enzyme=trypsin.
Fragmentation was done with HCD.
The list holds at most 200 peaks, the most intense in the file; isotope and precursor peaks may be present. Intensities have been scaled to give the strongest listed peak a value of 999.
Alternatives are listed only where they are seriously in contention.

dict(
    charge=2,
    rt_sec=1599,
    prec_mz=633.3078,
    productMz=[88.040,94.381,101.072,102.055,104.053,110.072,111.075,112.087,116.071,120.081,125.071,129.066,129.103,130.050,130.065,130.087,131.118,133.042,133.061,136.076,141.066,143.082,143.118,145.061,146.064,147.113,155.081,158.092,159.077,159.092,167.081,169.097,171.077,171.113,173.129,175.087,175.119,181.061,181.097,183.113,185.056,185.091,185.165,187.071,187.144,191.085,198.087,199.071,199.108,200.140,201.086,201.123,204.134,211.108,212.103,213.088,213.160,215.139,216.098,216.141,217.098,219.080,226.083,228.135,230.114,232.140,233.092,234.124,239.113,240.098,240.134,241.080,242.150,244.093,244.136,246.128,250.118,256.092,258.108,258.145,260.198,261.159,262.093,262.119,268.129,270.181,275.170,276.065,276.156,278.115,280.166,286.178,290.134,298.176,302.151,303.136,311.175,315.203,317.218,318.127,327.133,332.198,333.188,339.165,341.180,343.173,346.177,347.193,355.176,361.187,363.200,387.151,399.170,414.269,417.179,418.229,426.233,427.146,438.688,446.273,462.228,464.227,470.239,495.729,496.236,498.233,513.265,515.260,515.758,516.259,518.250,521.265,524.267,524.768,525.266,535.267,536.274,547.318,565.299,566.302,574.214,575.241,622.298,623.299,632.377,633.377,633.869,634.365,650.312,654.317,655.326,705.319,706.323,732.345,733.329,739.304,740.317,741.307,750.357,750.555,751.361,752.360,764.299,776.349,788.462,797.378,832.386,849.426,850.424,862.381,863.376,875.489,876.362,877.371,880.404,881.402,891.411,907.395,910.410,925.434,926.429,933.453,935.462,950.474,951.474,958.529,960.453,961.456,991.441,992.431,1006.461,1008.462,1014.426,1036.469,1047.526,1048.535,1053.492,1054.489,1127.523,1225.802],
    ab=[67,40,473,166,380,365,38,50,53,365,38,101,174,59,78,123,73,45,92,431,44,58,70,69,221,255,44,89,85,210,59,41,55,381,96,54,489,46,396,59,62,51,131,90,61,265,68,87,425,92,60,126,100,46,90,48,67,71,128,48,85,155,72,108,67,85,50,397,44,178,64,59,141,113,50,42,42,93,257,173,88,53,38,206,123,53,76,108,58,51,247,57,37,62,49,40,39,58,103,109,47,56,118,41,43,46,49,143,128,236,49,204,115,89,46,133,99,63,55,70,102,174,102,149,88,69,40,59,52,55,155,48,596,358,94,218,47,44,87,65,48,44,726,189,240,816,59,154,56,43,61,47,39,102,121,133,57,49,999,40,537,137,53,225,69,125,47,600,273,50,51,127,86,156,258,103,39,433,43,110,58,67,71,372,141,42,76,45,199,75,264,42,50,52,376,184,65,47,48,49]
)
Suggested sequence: MSPTVQSAMTGR (good)
Formula: C50H88N16O18S2
Monoisotopic mass: 1264.5904 Da
Share of listed intensity explained: 35%
Bonds covered: 10 of 11
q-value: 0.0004
Neutral mass: 1264.601 Da
Order not shown by the fragments: M1-S2
Peak identities: y1 = 175.119; y2 = 232.140; y3 = 333.188; y4 = 464.227; y5 = 535.267; y6 = 622.298; y7 = 750.357; y8 = 849.426; y9 = 950.474; y10 = 1047.526; y10²⁺ = 524.267; b2 = 219.080; b4 = 417.179; y1-NH3 = 158.092; y6-NH3²⁺ = 303.136; y7-H2O = 732.345; y7-NH3 = 733.329; y9-NH3 = 933.453; y10-H2O²⁺ = 515.260; b4-H2O = 399.170; b5-H2O = 498.233; a2 = 191.085; int. PTV-H2O = 280.166; int. PTV = 298.176; int. PTVQ = 426.233; int. PTVQS = 513.265; imm Q = 101.072; imm M = 104.053; imm R-NH3 = 112.087; y10-H2O²⁺ isotope = 515.758; y10-H2O²⁺ 2nd isotope = 516.259; y10²⁺ isotope = 524.768; y10²⁺ 2nd isotope = 525.266; y5 isotope = 536.274; y6 isotope = 623.299; y7 isotope = 751.361; y7 2nd isotope = 752.360; y8 isotope = 850.424; y9 isotope = 951.474; y10 isotope = 1048.535
Likely interfering peptide: NFVMAQDTADR (2+, m/z 634.29): b2 = 262.119; b3 = 361.187; y4 = 462.228; y6 = 705.319; y7 = 776.349; b8 = 907.395; y9 = 1006.461